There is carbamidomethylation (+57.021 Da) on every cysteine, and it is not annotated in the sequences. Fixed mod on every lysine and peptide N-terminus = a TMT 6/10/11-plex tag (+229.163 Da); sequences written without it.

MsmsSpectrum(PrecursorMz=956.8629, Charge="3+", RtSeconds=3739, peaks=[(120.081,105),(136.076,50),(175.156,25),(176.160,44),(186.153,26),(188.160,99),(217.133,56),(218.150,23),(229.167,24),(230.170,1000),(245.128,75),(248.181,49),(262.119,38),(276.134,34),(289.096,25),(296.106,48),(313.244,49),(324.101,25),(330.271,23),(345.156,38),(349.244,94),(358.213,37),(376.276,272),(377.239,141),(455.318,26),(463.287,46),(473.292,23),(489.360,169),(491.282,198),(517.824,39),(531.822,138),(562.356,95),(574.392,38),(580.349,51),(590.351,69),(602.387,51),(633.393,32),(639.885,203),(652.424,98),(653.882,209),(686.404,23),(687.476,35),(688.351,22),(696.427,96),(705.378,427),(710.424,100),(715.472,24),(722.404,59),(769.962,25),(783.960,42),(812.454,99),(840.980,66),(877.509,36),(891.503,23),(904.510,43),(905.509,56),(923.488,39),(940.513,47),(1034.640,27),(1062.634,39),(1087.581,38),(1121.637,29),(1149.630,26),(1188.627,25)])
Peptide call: FNVDKPFIFNTFQCYLK (confidence 99%)
Modifications: only the fixed ones; Calculated monoisotopic mass: 2867.5653 Da; Cleavages seen: 16 of 16; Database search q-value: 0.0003; Protein's organism: Rattus norvegicus; Order not shown by the fragments: none
Peak labels: 120.081 is Imm-F, 136.076 is Imm-Y, 217.133 is PF-CO internal, 230.170 is cleaved tag, 245.128 is PF internal, 262.119 is FN internal, 276.134 is FQ internal, 289.096 is QC internal, 296.106 is CY-CO internal, 324.101 is CY internal, 349.244 is a1+, 358.213 is PFI internal, 376.276 is y1+, 377.239 is b1+, 455.318 is KP internal, 463.287 is a2+, 473.292 is DK internal, 489.360 is y2+, 491.282 is b2+, 531.822 is b5++, 562.356 is a3+, 580.349 is b6++, 590.351 is b3+, 602.387 is KPF internal, 652.424 is y3+, 653.882 is b7++, 686.404 is NVDK internal, 688.351 is b4-NH3+, 705.378 is b4+, 710.424 is b8++, 715.472 is KPFI internal, 783.960 is b9++, 812.454 is y4+, 840.980 is b10++, 891.503 is b11++, 923.488 is y5-NH3+, 940.513 is y5+, 1034.640 is a5+, 1062.634 is b5+, 1087.581 is y6+, 1188.627 is y7+

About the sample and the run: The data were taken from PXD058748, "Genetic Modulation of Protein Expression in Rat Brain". The specimen is from Rattus norvegicus. Conditions of this sample: material: whole brain. Digestion of the proteins employed trypsin. Instrument: Orbitrap Fusion, HCD.